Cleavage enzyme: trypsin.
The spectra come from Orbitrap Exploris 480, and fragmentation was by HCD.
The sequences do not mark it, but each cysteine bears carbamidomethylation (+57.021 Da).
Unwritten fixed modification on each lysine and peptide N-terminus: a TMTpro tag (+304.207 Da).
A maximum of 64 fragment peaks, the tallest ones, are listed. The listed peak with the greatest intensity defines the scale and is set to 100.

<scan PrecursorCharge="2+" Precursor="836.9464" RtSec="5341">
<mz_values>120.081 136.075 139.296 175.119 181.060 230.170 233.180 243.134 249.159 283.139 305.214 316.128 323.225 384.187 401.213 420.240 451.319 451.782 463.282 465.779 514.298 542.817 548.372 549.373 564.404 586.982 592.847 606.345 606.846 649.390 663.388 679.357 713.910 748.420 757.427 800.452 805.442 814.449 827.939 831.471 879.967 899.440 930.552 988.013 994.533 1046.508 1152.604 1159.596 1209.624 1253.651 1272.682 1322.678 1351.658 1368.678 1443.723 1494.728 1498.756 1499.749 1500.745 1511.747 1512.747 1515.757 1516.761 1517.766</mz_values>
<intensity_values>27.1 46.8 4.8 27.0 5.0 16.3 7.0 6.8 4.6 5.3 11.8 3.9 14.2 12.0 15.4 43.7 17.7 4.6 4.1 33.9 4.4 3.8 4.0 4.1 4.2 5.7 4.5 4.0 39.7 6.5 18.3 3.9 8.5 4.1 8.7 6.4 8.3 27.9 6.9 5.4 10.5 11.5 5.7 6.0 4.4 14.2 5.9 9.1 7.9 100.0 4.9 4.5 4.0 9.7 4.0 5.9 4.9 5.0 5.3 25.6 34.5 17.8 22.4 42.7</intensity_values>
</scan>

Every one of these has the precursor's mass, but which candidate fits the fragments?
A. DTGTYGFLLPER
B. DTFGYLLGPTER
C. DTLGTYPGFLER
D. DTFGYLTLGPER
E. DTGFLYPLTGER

Option A.

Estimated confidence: 99%
Ions assigned: Imm-F 120.08 | Imm-Y 136.08 | y1 175.12 | intact tag 305.21 | y3-NH3 384.19 | y3 401.21 | b1 420.24 | y4 514.30 | b4 679.36 | y6-NH3 757.43 | y7-NH3 814.45 | precursor-H2O 2+ 827.94 | y7 831.47 | b6 899.44 | y8 994.53 | b7 1046.51 | y10 1152.60 | b8 1159.60 | y11 1253.65 | b9 1272.68